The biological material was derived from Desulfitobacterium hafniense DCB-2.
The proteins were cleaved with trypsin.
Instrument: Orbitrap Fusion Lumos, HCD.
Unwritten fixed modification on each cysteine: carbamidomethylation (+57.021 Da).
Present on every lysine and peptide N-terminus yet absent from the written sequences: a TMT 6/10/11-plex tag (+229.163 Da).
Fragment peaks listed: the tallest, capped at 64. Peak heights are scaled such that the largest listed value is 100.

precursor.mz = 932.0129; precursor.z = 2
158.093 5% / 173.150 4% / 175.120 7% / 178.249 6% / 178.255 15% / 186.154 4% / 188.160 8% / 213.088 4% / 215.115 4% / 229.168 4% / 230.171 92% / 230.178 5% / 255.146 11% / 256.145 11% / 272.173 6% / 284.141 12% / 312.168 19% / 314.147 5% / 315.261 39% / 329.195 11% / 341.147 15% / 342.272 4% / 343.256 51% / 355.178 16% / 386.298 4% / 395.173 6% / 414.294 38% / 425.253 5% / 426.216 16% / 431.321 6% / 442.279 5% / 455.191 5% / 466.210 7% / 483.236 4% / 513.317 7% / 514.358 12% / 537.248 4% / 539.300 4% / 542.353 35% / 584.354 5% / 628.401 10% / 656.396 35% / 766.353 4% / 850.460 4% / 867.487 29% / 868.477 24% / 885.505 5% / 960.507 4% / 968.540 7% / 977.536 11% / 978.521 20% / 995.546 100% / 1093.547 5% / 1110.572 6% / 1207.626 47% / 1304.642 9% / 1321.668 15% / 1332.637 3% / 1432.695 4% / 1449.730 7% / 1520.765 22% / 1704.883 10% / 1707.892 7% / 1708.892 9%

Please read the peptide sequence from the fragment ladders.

Neutral precursor mass: 1862.011 Da, from m/z 932.0129 at charge 2+.

y ladder, read from the C-terminal end, beginning with water plus a proton (19.018):
y1 175.120: +156.102 = R
y2 272.173: +97.053 = P
y3 329.195: +57.022 = G
y4 442.279: +113.084 = L/I
y5 513.317: +71.038 = A
y6 584.354: +71.037 = A
y8 867.487: +283.133 = possibly P + W
y9 995.546: +128.059 = Q
y10 1110.572: +115.026 = D
y11 1207.626: +97.054 = P
y12 1321.668: +114.042 = N
y13 1449.730: +128.062 = Q
y14 1520.765: +71.035 = A
MH+ minus the last y ion: 342.25 = L/I with the terminal +229.16

b series read N-terminus first; origin at a proton (1.007):
b1 343.256: +342.249 = L/I with the terminal +229.16
b2 414.294: +71.038 = A
b3 542.353: +128.059 = Q
b4 656.396: +114.043 = N
b6 868.477: +212.081 = possibly D + P

From these steps alone: LAQNPDQ[283.133 Da]AALGPR. Mass does not tell L from I, so L stands for either.

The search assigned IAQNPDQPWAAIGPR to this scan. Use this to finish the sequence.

Gap 283.133 -> PW (283.132)
Peptide mass: 1862.000 Da (calculated).

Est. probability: 99%
Peak labels:
- y1-NH3, 158.093
- y1, 175.120
- int. PD, 213.088
- intact tag, 230.171
- y2-NH3, 255.146
- int. PW-CO, 256.145
- y2, 272.173
- int. PW, 284.141
- y3-NH3, 312.168
- int. AQN, 314.147
- a1, 315.261
- y3, 329.195
- int. PDQ, 341.147
- b1, 343.256
- int. PWA, 355.178
- a2, 386.298
- b2, 414.294
- y4-NH3, 425.253
- int. PWAA, 426.216
- y4, 442.279
- int. QNPD, 455.191
- int. QPWA, 483.236
- y5, 513.317
- a3, 514.358
- int. PWAAI, 539.300
- b3, 542.353
- y6, 584.354
- a4, 628.401
- b4, 656.396
- b6-H2O, 850.460
- y8, 867.487
- b6, 868.477
- b7-H2O, 978.521
- y9, 995.546
- y10-NH3, 1093.547
- y10, 1110.572
- y11, 1207.626
- y12-NH3, 1304.642
- y12, 1321.668
- y13-NH3, 1432.695
- y13, 1449.730
- y14, 1520.765